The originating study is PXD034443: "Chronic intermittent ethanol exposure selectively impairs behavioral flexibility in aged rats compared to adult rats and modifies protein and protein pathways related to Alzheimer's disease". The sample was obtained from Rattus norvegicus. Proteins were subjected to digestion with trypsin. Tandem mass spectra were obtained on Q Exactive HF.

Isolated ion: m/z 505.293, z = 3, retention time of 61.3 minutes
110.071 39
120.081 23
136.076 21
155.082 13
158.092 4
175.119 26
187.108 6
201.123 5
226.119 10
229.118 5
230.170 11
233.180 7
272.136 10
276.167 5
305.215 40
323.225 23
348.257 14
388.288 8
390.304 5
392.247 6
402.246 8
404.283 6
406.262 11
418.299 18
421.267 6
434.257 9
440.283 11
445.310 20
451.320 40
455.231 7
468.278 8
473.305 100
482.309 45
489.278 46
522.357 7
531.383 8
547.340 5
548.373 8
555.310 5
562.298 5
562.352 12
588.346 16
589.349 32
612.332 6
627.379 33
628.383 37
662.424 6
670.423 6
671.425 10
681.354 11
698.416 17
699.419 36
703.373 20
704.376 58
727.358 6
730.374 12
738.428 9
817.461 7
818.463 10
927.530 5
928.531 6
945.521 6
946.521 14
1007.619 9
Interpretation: [TMTpro]-PAPGALDVSLNR - 0.99
Elemental formula: C60[13C]7H113N17[15N]2O20; Explained intensity: 34%; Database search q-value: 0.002; Residues the ladder does not order: P1-A2, P3-G4, L10-N11
Explained peaks: 175.119: y1 +R, 402.246: y3 +LN, 489.278: y4 +S, 588.346: y5 +V, 703.373: y6 +D, 473.305: b2 +[TMTpro]-PA, 627.379: b4 +PG, 698.416: b5 +A, 158.092: y1-NH3, 272.136: y2-NH3, 445.310: a2, 670.423: a5, 226.119: int APG, 305.215: cleaved tag